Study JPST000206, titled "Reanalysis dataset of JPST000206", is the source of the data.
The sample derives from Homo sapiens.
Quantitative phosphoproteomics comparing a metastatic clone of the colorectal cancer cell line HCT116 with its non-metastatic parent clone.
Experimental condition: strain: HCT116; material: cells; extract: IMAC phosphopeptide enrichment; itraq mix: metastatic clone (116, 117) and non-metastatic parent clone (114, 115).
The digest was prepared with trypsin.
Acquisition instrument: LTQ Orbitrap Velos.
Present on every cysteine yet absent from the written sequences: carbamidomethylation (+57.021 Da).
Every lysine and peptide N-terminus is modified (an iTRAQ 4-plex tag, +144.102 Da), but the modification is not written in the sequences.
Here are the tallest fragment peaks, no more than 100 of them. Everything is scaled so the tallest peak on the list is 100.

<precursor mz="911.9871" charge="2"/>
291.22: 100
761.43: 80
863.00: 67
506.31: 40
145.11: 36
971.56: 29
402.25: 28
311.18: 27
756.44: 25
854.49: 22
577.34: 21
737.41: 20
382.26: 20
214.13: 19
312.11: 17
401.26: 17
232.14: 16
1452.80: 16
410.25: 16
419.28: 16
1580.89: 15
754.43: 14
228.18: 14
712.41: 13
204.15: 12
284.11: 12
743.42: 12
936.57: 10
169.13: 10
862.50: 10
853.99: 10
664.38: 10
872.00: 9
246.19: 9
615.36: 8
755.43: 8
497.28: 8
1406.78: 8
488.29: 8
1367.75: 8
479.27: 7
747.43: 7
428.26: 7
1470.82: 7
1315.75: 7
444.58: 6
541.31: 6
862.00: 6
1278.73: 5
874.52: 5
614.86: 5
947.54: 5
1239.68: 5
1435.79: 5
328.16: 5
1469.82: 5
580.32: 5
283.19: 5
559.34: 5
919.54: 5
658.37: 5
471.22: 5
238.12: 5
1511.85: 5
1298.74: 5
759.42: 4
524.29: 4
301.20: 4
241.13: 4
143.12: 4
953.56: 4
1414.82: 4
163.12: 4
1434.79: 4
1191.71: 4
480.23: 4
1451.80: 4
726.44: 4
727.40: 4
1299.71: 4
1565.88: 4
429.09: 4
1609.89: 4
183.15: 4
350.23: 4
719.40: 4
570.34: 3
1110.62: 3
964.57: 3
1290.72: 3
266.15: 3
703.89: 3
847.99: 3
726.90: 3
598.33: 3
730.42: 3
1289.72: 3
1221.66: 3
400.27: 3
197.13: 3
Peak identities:
145.11: whole tag
169.13: int PV-CO
197.13: int PV
284.11: a1
291.22: y1
311.18: b2-H3PO4
312.11: b1
401.26: y2-H2O
402.25: y2-NH3
410.25: b3-H3PO4
419.28: y2
471.22: int PSASQ
480.23: a3
488.29: y3-H2O
497.28: b4-H3PO4
506.31: y3
541.31: int PVSTR
559.34: y4-H2O
577.34: y4
598.33: b5-H3PO4
614.86: y10²⁺
658.37: y11²⁺
664.38: y5
743.42: y6-H2O
747.43: y13-H2O²⁺
754.43: b6-H3PO4
755.43: b6-H3PO4 isotope
756.44: y13²⁺
761.43: y6
863.00: precursor-H3PO4²⁺
874.52: y7
953.56: y8-H2O
964.57: b8-H3PO4
971.56: y8
1110.62: y9-NH3
1298.74: y11-NH3
1315.75: y11
1414.82: y12
1434.79: b13-H3PO4
1435.79: b13-H3PO4 isotope
1511.85: y13
Leading candidate: S[Phospho]PVSTRPLPSASQK
Probability: 99%
Monoisotopic mass: 1821.9593 Da | Precursor mass error: +0.2 ppm | Intensity explained: 62% | From protein: Protein LSM14 homolog A (LSM14A, Q8ND56) | Species: Homo sapiens | Stretches of unproven order: T5-R6